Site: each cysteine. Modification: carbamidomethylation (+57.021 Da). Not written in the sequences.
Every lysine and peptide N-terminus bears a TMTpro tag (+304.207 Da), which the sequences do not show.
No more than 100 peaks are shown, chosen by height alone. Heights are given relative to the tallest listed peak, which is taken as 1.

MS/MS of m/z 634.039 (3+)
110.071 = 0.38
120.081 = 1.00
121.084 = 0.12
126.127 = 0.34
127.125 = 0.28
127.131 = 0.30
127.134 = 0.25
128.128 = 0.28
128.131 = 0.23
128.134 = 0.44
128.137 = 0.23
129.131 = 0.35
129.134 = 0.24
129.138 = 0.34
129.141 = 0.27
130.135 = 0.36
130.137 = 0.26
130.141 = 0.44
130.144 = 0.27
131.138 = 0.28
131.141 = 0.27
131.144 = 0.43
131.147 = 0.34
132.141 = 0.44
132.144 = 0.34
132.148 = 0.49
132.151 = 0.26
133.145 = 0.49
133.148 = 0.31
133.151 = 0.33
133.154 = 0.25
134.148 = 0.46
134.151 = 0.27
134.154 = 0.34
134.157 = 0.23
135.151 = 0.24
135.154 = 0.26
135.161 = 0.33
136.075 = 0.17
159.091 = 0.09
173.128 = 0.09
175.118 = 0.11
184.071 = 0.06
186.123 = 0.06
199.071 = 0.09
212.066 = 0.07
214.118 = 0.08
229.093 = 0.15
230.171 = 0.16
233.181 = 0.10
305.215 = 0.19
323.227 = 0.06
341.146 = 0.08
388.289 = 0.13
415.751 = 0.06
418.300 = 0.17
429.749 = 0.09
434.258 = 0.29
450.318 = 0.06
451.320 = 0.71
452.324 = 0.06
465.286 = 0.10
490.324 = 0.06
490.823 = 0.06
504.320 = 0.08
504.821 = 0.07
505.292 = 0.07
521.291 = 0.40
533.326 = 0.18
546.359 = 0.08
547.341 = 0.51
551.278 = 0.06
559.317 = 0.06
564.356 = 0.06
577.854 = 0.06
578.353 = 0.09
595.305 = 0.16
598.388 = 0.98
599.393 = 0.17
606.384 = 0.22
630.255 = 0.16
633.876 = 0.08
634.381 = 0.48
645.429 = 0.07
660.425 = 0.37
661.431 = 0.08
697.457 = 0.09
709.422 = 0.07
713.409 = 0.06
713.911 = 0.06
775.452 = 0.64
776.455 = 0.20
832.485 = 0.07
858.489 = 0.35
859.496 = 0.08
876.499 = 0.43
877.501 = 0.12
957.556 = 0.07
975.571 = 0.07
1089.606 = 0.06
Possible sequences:
1) ELLDTVNNVFK, probability 0.99
Modifications: only the fixed ones; Molecular formula: C74[13C]14H144N16[15N]4O25; Monoisotopic mass: 1899.0963 Da; Explained intensity: 79%; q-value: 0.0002; Protein's organism: Homo sapiens
Fragment ions:
mz,ion
120.081,immonium F
121.084,immonium F isotope
126.127,tag reporter
127.125,tag reporter
127.131,tag reporter
127.134,tag reporter
128.128,tag reporter
128.131,tag reporter
128.134,tag reporter
128.137,tag reporter
129.131,tag reporter
129.134,tag reporter
129.138,tag reporter
129.141,tag reporter
130.135,tag reporter
130.137,tag reporter
130.141,tag reporter
130.144,tag reporter
131.138,tag reporter
131.141,tag reporter
131.144,tag reporter
131.147,tag reporter
132.141,tag reporter
132.144,tag reporter
132.148,tag reporter
132.151,tag reporter
133.145,tag reporter
133.148,tag reporter
133.151,tag reporter
133.154,tag reporter
134.148,tag reporter
134.151,tag reporter
134.154,tag reporter
134.157,tag reporter
135.151,tag reporter
135.154,tag reporter
135.161,tag reporter
186.123,internal VN-CO
214.118,internal VN
229.093,internal NN
305.215,tag ion
434.258,b1
451.320,y1
452.324,y1 isotope
547.341,b2
598.388,y2
599.393,y2 isotope
660.425,b3
661.431,b3 isotope
697.457,y3
775.452,b4
776.455,b4 isotope
858.489,b5-H2O
859.496,b5-H2O isotope
876.499,b5
877.501,b5 isotope
957.556,b6-H2O
975.571,b6
1089.606,b7

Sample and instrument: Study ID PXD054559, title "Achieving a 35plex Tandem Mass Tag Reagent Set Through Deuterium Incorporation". The sample is from Homo sapiens. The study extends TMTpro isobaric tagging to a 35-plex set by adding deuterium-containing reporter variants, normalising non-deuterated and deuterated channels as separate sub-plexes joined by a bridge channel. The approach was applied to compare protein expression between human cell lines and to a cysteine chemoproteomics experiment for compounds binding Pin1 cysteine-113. Experimental condition: material: cells. Digestion protease: trypsin. Fragmentation used: HCD.